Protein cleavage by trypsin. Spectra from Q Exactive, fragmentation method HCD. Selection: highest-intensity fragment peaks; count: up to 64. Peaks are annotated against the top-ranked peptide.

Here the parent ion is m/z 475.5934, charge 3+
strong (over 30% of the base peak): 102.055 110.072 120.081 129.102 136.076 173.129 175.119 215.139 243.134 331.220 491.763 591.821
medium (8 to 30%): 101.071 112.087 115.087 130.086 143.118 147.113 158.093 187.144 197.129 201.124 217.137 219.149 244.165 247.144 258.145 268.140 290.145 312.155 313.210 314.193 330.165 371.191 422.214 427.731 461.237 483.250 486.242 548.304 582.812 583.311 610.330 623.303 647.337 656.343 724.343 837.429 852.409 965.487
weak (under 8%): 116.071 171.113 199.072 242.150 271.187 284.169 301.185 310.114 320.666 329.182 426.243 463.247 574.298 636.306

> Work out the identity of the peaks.
175.12  y1 +R
331.22  y2 +R
320.67  y5++ +HGD
371.19  y6++ +T
427.73  y7++ +L
463.25  y8++ +A
491.76  y9++ +G
548.30  y10++ +L
591.82  y11++ +S
656.34  y12++ +E
243.13  b2 +LE
330.17  b3 +S
158.09  y1-NH3
313.21  y2-H2O
314.19  y2-NH3
486.24  y4-NH3
623.30  y5-NH3
724.34  y6-NH3
837.43  y7-NH3
965.49  y9-NH3
483.25  y9-NH3++
582.81  y11-H2O++
583.31  y11-NH3++
647.34  y12-H2O++
312.16  b3-H2O
215.14  a2
143.12  LG-CO internal
171.11  LG internal
173.13  SL-CO internal
201.12  SL internal
242.15  LGA internal
258.15  SLG internal
310.11  HGD internal
329.18  SLGA internal
102.06  immonium E
110.07  immonium H
112.09  immonium R-NH3

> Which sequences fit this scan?
LESLGALTHGDRR
Confidence in the match: 99%

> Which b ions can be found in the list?
b2 and b3.

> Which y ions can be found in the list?
y1, y2, y5, y6, y7, y8, y9, y10, y11 and y12.

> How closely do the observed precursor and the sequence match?
Error in ppm: +3.6 (calculated m/z 475.5917).

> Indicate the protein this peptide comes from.
Protein strawberry notch homolog 2 (SBNO2, Q9Y2G9), residues 873 to 885 (not unique: other genes encoding it, 1).